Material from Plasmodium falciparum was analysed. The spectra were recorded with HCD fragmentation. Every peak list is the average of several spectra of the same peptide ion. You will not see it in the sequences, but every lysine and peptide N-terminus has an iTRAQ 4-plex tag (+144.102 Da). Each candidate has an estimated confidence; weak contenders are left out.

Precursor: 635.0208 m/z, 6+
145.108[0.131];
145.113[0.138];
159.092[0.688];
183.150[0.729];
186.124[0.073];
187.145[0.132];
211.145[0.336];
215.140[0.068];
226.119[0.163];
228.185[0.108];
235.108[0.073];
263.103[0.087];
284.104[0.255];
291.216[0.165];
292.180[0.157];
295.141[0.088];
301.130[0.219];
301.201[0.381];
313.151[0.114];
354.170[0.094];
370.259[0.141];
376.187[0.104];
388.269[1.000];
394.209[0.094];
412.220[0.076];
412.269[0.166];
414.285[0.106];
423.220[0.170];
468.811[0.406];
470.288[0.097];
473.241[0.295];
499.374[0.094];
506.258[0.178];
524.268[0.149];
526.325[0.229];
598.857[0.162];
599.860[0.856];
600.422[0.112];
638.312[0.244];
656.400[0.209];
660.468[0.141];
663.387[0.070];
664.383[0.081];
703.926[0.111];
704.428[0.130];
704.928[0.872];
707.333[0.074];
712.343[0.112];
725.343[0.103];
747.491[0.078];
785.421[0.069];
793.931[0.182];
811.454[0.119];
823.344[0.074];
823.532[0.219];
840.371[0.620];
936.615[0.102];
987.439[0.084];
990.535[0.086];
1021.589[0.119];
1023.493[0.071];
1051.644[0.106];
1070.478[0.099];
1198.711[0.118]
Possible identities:
#1 FMTNSDFTLIKPQSVWNVPIFDIYKPK | 0.99
Protein's organism: Plasmodium falciparum
Annotation:
145.108[0.131] = whole tag;
145.113[0.138] = none;
159.092[0.688] = W immonium;
183.150[0.729] = internal PI-CO;
186.124[0.073] = y2-NH3²⁺;
187.145[0.132] = internal TL-CO;
211.145[0.336] = internal PI;
215.140[0.068] = internal TL;
226.119[0.163] = internal PQ;
228.185[0.108] = none;
235.108[0.073] = internal DF-CO;
263.103[0.087] = internal DF;
284.104[0.255] = none;
291.216[0.165] = y1;
292.180[0.157] = b1;
295.141[0.088] = internal PQS-H2O;
301.130[0.219] = internal WN;
301.201[0.381] = none;
313.151[0.114] = internal PQS;
354.170[0.094] = none;
370.259[0.141] = y2-H2O;
376.187[0.104] = internal IFD;
388.269[1.000] = y2;
394.209[0.094] = none;
412.220[0.076] = internal PQSV;
412.269[0.166] = y4²⁺;
414.285[0.106] = none;
423.220[0.170] = b2;
468.811[0.406] = y5²⁺;
470.288[0.097] = y9³⁺;
473.241[0.295] = internal PIFD;
499.374[0.094] = internal LIK;
506.258[0.178] = b3-H2O;
524.268[0.149] = b3;
526.325[0.229] = y6²⁺;
598.857[0.162] = none;
599.860[0.856] = y7²⁺;
600.422[0.112] = internal TLIK;
638.312[0.244] = b4;
656.400[0.209] = y8²⁺;
660.468[0.141] = y3;
663.387[0.070] = none;
664.383[0.081] = internal DIYK;
703.926[0.111] = none;
704.428[0.130] = none;
704.928[0.872] = y9²⁺;
707.333[0.074] = b5-H2O;
712.343[0.112] = internal PQSVWN;
725.343[0.103] = b5;
747.491[0.078] = none;
785.421[0.069] = b11-NH3²⁺;
793.931[0.182] = b11²⁺;
811.454[0.119] = none;
823.344[0.074] = b6-NH3;
823.532[0.219] = y4;
840.371[0.620] = b6;
936.615[0.102] = y5;
987.439[0.084] = b7;
990.535[0.086] = b15-H2O²⁺;
1021.589[0.119] = none;
1023.493[0.071] = none;
1051.644[0.106] = y6;
1070.478[0.099] = b8-H2O;
1198.711[0.118] = y7